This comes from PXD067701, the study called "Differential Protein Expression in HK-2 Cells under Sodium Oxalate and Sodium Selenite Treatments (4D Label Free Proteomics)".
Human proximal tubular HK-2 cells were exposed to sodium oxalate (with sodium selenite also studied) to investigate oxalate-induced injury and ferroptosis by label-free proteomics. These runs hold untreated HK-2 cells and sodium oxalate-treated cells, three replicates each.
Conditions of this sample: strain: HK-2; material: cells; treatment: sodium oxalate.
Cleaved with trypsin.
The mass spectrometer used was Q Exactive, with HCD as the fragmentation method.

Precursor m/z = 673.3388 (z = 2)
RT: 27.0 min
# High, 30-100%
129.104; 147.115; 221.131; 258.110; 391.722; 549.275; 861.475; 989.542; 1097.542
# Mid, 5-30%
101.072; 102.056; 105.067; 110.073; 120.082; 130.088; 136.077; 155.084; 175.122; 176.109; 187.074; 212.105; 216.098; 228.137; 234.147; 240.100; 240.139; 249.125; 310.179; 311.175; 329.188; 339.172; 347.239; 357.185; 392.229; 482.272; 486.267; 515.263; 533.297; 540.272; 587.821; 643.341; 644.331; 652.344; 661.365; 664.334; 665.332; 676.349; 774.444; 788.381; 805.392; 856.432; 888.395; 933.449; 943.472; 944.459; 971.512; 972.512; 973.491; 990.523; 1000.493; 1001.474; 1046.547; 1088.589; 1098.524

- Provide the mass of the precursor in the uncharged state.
  Taking the proton mass 1.00728 off the m/z and then multiplying by 2 gives 1344.663 Da.

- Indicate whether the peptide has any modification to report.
  Yes. Modification entry: carbamidomethylation on C6.

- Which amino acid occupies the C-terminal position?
  K, lysine.

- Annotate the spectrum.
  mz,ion
147.12,y1 +K
310.18,y2 +Y
482.27,y4 +TA
856.43,y7 +C(cam)TL
943.47,y8 +S
1000.49,y9 +G
1097.54,y10 +P
549.28,y10²⁺
249.13,b2 +FT
129.10,y1-H2O
130.09,y1-NH3
540.27,y10-H2O²⁺
221.13,a2
664.33,prec-H2O²⁺
120.08,imm(F)
136.08,imm(Y)

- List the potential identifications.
  FTPGSC(cam)TLTAYK - 99%

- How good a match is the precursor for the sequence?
  The calculated m/z equals 673.3265; accordingly, the error equals +18.3 ppm.

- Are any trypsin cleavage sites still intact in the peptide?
  No, none.

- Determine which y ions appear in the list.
  y1, y2, y4, y7, y8, y9 and y10.